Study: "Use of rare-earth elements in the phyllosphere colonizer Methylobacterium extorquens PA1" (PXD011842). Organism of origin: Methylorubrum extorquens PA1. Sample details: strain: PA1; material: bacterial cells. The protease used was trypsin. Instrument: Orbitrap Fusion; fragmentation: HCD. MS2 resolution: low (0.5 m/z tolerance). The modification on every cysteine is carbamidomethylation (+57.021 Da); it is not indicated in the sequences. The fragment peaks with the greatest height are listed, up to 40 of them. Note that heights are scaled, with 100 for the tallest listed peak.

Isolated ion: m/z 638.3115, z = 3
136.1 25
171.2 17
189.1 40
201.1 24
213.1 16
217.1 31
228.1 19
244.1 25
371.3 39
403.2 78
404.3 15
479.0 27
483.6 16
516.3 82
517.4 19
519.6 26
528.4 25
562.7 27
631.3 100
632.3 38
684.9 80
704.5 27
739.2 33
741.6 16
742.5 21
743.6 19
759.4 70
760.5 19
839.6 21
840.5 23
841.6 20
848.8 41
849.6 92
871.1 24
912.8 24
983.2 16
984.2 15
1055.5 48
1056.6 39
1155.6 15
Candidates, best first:
* SEGYIRDYAVQDLGNGR	confident, 99%
Formula: C81H125N25O29
Precursor mass error: +2.7 ppm
Protein: Small ribosomal subunit protein uS8 (rpsH, A0A1S1PAI5)
Location: 41-57
Order not fixed by the main ion series: S1-E2, G3-Y4, I5-A9, G14-R17
Assigned peaks: {"y4": 403.2, "y5": 516.3, "y6": 631.3, "y7": 759.4, "y13 2+": 739.2, "y15 2+": 848.8, "b2": 217.1, "b9": 1055.5, "b9 2+": 528.4, "y7-NH3": 742.5, "a2": 189.1, "immonium Y": 136.1, "y4 iso1": 404.3, "y5 iso1": 517.4, "y6 iso1": 632.3, "y7 iso1": 760.5, "b9 iso1": 1056.6}